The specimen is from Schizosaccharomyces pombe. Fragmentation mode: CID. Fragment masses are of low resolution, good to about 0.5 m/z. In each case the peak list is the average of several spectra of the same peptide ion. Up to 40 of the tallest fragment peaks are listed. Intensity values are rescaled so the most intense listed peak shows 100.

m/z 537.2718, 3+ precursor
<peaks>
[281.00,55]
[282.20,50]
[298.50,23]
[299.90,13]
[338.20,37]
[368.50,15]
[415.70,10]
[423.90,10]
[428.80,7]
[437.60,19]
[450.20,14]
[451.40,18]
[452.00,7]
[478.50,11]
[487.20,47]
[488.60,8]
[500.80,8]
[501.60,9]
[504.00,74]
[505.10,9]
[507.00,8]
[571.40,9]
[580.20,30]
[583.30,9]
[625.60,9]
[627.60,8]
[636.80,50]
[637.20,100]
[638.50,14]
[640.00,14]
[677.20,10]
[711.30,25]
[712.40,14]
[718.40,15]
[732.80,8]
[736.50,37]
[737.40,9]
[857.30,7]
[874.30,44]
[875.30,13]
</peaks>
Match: QAVPEWYVDALYR, 0.90
PTMs: none; Elemental formula: C76H108N18O21; Theoretical neutral mass: 1608.7936 Da; Intensity explained: 47%; Backbone bonds with an ion: 5 of 12; Residues the ladder does not order: Q1-W6, D9-A10, Y12-R13
Fragment matches: 636.80 (b11++); 487.20 (b8++); 874.30 (b7); 736.50 (y6); 338.20 (y2); 580.20 (b10++); 711.30 (b6); 437.60 (b7++); 451.40 (y3); 718.40 (b12++ or y6-H2O); 712.40 (b6 iso1); 450.20 (y7++); 875.30 (b7 iso1); 478.50 (b8-H2O++); 737.40 (y6 iso1); 571.40 (b10-H2O++); 627.60 (b11-H2O++); 428.80 (b7-H2O++); 857.30 (b7-NH3)